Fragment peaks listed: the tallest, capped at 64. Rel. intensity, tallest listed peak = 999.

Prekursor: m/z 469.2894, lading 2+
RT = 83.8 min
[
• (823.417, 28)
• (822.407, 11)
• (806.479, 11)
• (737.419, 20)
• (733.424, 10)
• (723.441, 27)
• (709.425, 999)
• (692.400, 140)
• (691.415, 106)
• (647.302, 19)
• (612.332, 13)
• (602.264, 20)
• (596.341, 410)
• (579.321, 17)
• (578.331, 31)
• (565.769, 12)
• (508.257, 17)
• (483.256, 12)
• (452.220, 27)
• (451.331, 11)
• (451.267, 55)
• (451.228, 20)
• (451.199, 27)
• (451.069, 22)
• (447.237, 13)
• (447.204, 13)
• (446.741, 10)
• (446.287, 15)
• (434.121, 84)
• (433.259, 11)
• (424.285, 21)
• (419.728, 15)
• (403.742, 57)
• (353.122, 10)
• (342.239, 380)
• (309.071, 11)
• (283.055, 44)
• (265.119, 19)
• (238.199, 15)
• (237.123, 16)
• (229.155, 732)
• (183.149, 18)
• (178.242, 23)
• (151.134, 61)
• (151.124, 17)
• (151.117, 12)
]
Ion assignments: {"229.155": "y2+ +PI", "342.239": "y3+ +L", "723.441": "y7+", "483.256": "b5+", "596.341": "b6+ +L", "709.425": "b7+ +L", "806.479": "b8+ +P", "578.331": "b6-H2O+", "691.415": "b7-H2O+", "692.400": "b7-NH3+"}
Peptide candidates:
1. TLGPNLLPI (low, 60%)
2. PGSGLALLPL (very low, 20%)
3. QIGPSLLPI (very low, 15%)

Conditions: The sample under study is from Homo sapiens. Sample conditions: material: CD34-enriched hematopoietic progenitor cells from mobilized blood; clinical group: benign (no hematological malignancy); extract: HLA class I peptides (W6/32 immunoaffinity); method: nano-LC-MS/MS, Orbitrap Fusion Lumos, CID, positive. The peptides were analyzed without enzymatic digestion. Ion dissociation was performed by CID.